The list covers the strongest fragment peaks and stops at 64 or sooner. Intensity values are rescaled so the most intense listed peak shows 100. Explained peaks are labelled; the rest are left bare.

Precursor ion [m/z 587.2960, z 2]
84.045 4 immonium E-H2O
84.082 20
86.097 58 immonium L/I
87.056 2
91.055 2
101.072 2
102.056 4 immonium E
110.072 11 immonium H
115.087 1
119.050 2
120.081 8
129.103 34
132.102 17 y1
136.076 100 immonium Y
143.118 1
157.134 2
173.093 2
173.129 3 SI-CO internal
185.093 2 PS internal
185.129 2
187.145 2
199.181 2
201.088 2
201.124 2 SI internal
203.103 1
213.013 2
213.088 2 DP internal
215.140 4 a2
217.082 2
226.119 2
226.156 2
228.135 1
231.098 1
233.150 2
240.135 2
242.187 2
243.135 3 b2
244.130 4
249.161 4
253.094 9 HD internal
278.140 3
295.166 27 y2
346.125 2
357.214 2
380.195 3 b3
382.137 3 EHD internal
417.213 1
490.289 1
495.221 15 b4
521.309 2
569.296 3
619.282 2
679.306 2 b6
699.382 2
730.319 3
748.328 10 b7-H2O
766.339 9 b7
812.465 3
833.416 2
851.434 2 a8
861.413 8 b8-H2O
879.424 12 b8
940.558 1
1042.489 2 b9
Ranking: {"LEHDPSSIYL": "99%"}
Mods: none
Molecular formula: C53H80N12O18
Error: +5.2 ppm
Backbone bonds with an ion: 7 of 9
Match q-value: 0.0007
From protein: HEAT repeat-containing protein 5B (HEATR5B, Q9P2D3)
Location: 753-762
Precursor neutral mass: 1172.577 Da
Order not fixed by the main ion series: L1-E2, P5-S6

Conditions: The origin of the sample is Homo sapiens. Which protease was used? None; the peptides were measured undigested. MS2 spectra: HCD, acquired on Q Exactive HF.